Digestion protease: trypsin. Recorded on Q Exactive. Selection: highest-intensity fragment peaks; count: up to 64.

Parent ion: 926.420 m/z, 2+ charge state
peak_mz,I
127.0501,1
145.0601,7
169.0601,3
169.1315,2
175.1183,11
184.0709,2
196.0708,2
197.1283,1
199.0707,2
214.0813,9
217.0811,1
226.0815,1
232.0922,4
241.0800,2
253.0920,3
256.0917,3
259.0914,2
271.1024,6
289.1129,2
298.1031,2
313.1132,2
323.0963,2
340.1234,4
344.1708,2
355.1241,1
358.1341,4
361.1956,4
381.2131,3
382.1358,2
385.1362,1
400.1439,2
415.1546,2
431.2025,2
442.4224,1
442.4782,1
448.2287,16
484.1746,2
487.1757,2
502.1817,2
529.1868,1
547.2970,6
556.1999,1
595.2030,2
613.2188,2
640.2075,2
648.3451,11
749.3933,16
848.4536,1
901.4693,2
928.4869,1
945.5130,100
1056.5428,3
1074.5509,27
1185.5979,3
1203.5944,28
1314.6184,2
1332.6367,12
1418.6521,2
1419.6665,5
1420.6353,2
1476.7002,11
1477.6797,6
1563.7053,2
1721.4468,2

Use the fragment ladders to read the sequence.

In neutral form, the 2+ precursor at m/z 926.420 has a mass of 1850.825 Da.

Reading the y ions from the C-terminus, with water plus a proton (19.018) as the start:
y1 175.1183: +156.1005 = R
y2 361.1956: +186.0773 = W
y3 448.2287: +87.0331 = S
y4 547.2970: +99.0683 = V
y5 648.3451: +101.0481 = T
y6 749.3933: +101.0482 = T
y7 848.4536: +99.0603 = V
y8 945.5130: +97.0594 = P
y9 1074.5509: +129.0379 = E
y10 1203.5944: +129.0435 = E
y11 1332.6367: +129.0423 = E
y12 1419.6665: +87.0298 = S
y13 1476.7002: +57.0337 = G
Last y ion to MH+: 375.13 = a gap of unknown composition

b ions, from the N-terminus, starting at a proton (1.007):
b2 145.0601: +144.0528 = perhaps G + S (order unknown)
b3 232.0922: +87.0321 = S
b4 289.1129: +57.0207 = G

Between the cleavages of b 289.1129 and y 1476.7002, by the precursor mass: 87.03 = S

These steps get as far as <144.0528>SGSGSEEEPVTTVSWR, leaving the gaps open.

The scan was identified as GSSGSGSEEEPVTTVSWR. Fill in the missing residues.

- GS: calculated 144.053, observed 144.0528
The peptide's calculated mass is 1850.828 Da.

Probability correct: 99%
Annotated peaks:
- 175.12: y1 +R
- 361.20: y2 +W
- 448.23: y3 +S
- 547.30: y4 +V
- 648.35: y5 +T
- 749.39: y6 +T
- 848.45: y7 +V
- 945.51: y8 +P
- 1074.55: y9 +E
- 1203.59: y10 +E
- 1332.64: y11 +E
- 1419.67: y12 +S
- 1476.70: y13 +G
- 1563.71: y14 +S
- 145.06: b2 +GS
- 232.09: b3 +S
- 289.11: b4 +G
- 344.17: y2-NH3
- 431.20: y3-NH3
- 928.49: y8-NH3
- 1056.54: y9-H2O
- 1185.60: y10-H2O
- 1314.62: y11-H2O
- 127.05: b2-H2O
- 214.08: b3-H2O
- 271.10: b4-H2O
- 358.13: b5-H2O
- 415.15: b6-H2O
- 502.18: b7-H2O
- 169.13: int(PV-CO)
- 197.13: int(PV)
- 199.07: int(SE-H2O)
- 217.08: int(SE)
- 241.08: int(EE-H2O)
- 259.09: int(EE)